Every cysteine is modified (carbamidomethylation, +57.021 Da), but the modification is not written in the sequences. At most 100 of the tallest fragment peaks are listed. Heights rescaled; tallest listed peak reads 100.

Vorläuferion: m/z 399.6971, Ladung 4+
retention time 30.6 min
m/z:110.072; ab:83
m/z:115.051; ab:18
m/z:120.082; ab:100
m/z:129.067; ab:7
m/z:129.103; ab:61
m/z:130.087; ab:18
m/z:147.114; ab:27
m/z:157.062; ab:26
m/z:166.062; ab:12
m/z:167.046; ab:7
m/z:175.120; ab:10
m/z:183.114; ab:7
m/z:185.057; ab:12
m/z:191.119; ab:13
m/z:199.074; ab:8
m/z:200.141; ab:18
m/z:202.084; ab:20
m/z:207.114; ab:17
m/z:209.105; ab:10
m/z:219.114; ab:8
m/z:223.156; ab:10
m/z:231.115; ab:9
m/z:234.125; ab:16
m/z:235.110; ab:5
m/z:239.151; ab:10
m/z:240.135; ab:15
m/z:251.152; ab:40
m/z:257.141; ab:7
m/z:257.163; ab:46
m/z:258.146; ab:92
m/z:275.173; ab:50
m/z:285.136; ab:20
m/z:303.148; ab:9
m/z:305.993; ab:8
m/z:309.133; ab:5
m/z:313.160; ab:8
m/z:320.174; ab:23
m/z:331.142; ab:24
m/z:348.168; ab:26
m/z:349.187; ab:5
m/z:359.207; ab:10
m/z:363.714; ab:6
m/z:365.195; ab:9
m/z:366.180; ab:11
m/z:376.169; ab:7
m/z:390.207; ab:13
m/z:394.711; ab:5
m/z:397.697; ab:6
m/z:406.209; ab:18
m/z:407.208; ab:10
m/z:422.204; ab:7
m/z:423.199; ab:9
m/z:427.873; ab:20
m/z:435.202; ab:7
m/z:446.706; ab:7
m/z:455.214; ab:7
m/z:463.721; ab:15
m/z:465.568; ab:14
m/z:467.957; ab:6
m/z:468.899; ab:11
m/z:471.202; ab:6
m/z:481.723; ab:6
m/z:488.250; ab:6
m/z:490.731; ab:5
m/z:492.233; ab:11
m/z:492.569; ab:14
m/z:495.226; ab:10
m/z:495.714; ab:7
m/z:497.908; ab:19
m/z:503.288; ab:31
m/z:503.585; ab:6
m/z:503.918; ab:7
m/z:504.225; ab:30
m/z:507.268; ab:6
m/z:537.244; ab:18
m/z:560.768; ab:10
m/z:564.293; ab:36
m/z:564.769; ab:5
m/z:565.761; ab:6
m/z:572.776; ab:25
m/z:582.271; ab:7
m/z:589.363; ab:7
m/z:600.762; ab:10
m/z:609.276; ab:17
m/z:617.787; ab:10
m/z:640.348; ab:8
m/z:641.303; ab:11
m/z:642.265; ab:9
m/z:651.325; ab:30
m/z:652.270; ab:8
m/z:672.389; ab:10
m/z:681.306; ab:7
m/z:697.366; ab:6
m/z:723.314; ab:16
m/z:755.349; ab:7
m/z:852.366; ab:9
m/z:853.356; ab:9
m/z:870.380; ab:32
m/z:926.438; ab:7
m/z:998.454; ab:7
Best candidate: SNLHFADNGHLDQK
Conf.: near certain, 99%
Calculated mass: 1594.7488 Da | Error: +6.6 ppm | Explained intensity: 47% | Cleavages seen: 11 of 13 | From protein: PiggyBac transposable element-derived protein 1 (PGBD1, Q96JS3) | Species: Homo sapiens | Observed mass: 1594.759 Da
Ions assigned:
- 110.07: imm. H
- 120.08: imm. F
- 129.10: y1-H2O
- 130.09: y1-NH3
- 147.11: y1
- 185.06: b2-NH3
- 202.08: b2
- 257.16: y2-H2O
- 258.15: y2-NH3
- 275.17: y2
- 309.13: internal NGH
- 349.19: y6++
- 365.20: internal NLH
- 366.18: internal HLD
- 397.70: y7-NH3++
- 406.21: y7++
- 423.20: internal GHLD
- 427.87: y11+++
- 435.20: b4-NH3
- 455.21: y8-NH3++
- 463.72: y8++
- 465.57: y12+++
- 471.20: internal HFAD
- 490.73: y9-NH3++
- 503.29: y4
- 503.59: y13+++
- 503.92: y13+++ iso1
- 572.78: y10++
- 582.27: b5-NH3
- 640.35: y5
- 641.30: y11++
- 697.37: y6
- 926.44: y8

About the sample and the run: In terms of species, the sample is from Homo sapiens. Precursor fragmentation: HCD.